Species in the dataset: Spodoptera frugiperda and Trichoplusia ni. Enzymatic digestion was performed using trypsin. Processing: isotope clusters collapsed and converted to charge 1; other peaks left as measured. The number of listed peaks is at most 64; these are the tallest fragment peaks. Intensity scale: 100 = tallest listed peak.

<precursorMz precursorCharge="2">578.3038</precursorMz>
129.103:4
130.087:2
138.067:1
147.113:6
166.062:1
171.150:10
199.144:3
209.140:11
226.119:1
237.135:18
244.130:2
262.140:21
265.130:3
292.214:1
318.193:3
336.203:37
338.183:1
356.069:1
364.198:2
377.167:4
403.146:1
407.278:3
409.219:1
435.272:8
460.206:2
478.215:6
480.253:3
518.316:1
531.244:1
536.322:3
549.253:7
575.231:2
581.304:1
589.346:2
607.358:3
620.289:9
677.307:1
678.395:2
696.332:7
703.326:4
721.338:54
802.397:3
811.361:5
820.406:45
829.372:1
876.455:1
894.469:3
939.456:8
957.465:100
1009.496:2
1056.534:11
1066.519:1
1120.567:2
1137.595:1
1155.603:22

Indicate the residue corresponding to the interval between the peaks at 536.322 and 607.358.
Between the peaks lies a gap of 71.036, matching alanine (A), for which the residue mass is 71.037.

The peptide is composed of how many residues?
11 residues long.

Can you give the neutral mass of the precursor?
Computed: 1154.593 Da. Method: (m/z − 1.00728) × 2.

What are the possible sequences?
VVHVTAATDDK (near certain)

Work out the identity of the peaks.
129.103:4 [y_1-H2O]
130.087:2 [y_1-NH3]
138.067:1 [unknown]
147.113:6 [y_1]
166.062:1 [unknown]
171.150:10 [a_2]
199.144:3 [b_2]
209.140:11 [internal-VH-CO]
226.119:1 [unknown]
237.135:18 [internal-VH]
244.130:2 [y_2-H2O]
262.140:21 [y_2]
265.130:3 [unknown]
292.214:1 [unknown]
318.193:3 [b_3-H2O]
336.203:37 [b_3]
338.183:1 [internal-HVT]
356.069:1 [unknown]
364.198:2 [unknown]
377.167:4 [y_3]
403.146:1 [internal-ATDD]
407.278:3 [a_4]
409.219:1 [internal-HVTA]
435.272:8 [b_4]
460.206:2 [y_4-H2O]
478.215:6 [y_4]
480.253:3 [unknown]
518.316:1 [unknown]
531.244:1 [y_5-H2O]
536.322:3 [b_5]
549.253:7 [y_5]
575.231:2 [unknown]
581.304:1 [unknown]
589.346:2 [b_6-H2O]
607.358:3 [b_6]
620.289:9 [y_6]
677.307:1 [unknown]
678.395:2 [b_7]
696.332:7 [unknown]
703.326:4 [y_7-H2O]
721.338:54 [y_7]
802.397:3 [y_8-H2O]
811.361:5 [unknown]
820.406:45 [y_8]
829.372:1 [unknown]
876.455:1 [b_9-H2O]
894.469:3 [b_9]
939.456:8 [y_9-H2O]
957.465:100 [y_9]
1009.496:2 [b_10]
1056.534:11 [y_10]
1066.519:1 [unknown]
1120.567:2 [unknown]
1137.595:1 [unknown]
1155.603:22 [precursor]

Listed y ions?
y1, y2, y3, y4, y5, y6, y7, y8, y9 and y10.

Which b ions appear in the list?
b2, b3, b4, b5, b6, b7, b9 and b10.